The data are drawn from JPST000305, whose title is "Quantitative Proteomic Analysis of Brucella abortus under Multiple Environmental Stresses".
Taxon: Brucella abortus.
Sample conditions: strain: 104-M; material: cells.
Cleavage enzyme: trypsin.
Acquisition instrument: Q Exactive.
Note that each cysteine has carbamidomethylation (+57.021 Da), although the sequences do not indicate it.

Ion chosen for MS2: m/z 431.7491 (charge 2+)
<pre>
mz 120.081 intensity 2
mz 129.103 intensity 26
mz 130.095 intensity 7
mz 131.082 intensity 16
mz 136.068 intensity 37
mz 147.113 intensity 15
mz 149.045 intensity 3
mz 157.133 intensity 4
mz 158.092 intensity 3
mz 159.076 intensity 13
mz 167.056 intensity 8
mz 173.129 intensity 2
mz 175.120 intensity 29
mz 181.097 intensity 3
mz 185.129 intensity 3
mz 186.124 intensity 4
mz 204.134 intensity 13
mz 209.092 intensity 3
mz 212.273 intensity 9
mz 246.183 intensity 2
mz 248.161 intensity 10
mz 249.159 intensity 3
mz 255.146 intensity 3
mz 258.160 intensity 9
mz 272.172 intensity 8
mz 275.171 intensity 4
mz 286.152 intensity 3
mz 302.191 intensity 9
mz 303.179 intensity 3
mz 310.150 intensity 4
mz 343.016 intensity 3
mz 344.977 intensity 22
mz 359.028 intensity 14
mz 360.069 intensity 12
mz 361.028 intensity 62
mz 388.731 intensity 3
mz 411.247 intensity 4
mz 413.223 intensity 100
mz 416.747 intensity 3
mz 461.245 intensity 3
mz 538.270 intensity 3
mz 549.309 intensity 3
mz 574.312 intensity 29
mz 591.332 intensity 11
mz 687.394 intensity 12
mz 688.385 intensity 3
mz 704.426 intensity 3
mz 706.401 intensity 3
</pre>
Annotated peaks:
- y4-NH3, 574.312
- y1, 175.120
- a2, 131.082
- b2, 159.076
- y5-NH3, 687.394
- b5, 591.332
- y2, 272.172
- y3-NH3, 411.247
- y5, 704.426
- b6, 688.385
- y1-NH3, 158.092
- y2-NH3, 255.146
Candidates:
1. SAIYRPR	0.85
PTMs: none
Molecular formula: C38H63N13O10
Calculated mass: 861.4821 Da
Mass error: +1.8 ppm
Matched intensity: 24%
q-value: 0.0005
Protein's organism: Brucella abortus
Precursor neutral mass: 861.484 Da
Order not shown by the fragments: S1-A2, I3-R5